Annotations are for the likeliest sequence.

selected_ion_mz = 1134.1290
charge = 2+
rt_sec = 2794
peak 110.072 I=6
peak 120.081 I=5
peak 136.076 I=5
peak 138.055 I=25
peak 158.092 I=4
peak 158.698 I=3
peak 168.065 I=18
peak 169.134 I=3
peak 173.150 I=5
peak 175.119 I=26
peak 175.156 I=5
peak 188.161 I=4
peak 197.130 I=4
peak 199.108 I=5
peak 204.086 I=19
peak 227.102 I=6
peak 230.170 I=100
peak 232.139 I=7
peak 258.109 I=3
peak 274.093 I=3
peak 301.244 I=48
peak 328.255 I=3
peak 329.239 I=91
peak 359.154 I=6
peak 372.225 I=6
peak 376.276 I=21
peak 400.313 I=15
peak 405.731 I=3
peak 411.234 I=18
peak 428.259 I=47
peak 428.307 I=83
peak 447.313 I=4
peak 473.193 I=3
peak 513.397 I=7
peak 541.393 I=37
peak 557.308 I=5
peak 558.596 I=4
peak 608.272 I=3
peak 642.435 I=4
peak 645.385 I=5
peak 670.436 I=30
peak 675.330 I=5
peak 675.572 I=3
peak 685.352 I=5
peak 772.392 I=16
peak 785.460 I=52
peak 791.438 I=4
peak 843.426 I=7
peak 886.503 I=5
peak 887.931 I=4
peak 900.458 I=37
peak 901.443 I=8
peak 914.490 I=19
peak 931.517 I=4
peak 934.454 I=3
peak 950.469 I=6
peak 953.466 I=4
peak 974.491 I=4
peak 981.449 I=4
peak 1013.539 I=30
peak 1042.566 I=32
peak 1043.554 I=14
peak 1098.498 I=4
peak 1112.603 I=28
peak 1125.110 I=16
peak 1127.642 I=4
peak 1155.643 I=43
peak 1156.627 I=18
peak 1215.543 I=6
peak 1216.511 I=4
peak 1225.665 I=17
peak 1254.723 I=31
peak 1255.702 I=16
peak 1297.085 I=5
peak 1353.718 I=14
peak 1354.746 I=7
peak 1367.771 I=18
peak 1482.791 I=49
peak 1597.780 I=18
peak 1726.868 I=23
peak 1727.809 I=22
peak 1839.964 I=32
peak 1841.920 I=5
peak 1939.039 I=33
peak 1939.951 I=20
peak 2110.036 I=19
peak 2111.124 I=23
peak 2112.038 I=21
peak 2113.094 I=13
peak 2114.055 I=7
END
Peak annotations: y1 175.119, y2 232.139, y4 428.259, y5 557.308, y6 685.352, y7 772.392, y8 843.426, y9 900.458, y10 1013.539, y11 1112.603, y12 1225.665, y14 1482.791, y16 1726.868, y18 1939.039, b1 329.239, b2 428.307, b3 541.393, b4 670.436, b5 785.460, b6 914.490, b7 1042.566, b8 1155.643, b9 1254.723, b10 1367.771, b15 1839.964, y1-NH3 158.092, y4-NH3 411.234, a1 301.244, a2 400.313, a3 513.397, a4 642.435, a6 886.503, p-H2O(2+) 1125.110, internal-PV-CO 169.134, internal-PV 197.130, internal-EP-CO 199.108, internal-EP 227.102, internal-EQ 258.109, intact tag 230.170
Match: [TMT6plex]-VVIEDEQLVLGASQEPVGR (almost certain)
Mods: a TMT 6/10/11-plex tag on the N-terminus
Formula: C96[13C]4H168N25[15N]O33
Theoretical neutral mass: 2266.2372 Da
Error: +2.8 ppm
Backbone bonds with an ion: 17 of 18
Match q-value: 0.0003
Protein: Twinfilin-2 (TWF2, Q6IBS0)
Species: Homo sapiens
Order not shown by the fragments: P16-V17

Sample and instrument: The sample was taken from Homo sapiens. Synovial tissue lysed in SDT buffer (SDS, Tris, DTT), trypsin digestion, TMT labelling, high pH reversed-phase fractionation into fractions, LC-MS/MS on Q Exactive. Experimental condition: run type: fraction series; material: synovial tissue; mixed groups: rheumatoid arthritis pools and osteoarthritis pools; extract: high pH reversed-phase peptide fraction. Digestion: trypsin. Recorded with HCD fragmentation (instrument: Q Exactive).